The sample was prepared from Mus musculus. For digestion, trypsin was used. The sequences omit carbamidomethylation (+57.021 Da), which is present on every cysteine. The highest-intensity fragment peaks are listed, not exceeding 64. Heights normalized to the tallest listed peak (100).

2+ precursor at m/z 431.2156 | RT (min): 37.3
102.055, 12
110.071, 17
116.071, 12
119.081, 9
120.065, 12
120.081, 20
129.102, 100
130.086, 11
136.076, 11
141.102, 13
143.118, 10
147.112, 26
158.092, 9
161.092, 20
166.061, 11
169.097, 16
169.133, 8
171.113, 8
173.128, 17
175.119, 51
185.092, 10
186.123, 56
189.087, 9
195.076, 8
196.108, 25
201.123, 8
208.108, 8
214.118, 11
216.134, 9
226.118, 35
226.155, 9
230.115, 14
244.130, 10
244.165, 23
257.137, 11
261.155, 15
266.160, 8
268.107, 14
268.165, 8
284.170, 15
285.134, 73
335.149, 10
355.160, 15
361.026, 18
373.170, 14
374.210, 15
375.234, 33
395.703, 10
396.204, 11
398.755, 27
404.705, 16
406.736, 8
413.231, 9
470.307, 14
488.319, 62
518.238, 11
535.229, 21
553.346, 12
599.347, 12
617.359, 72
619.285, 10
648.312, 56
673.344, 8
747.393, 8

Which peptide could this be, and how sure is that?
NVLAECR
How sure: 99%

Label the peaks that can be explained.
648.31,y5
186.12,a2
175.12,y1
196.11,b2-H2O
535.23,y4
102.06,imm E
214.12,b2
335.15,y2
158.09,y1-NH3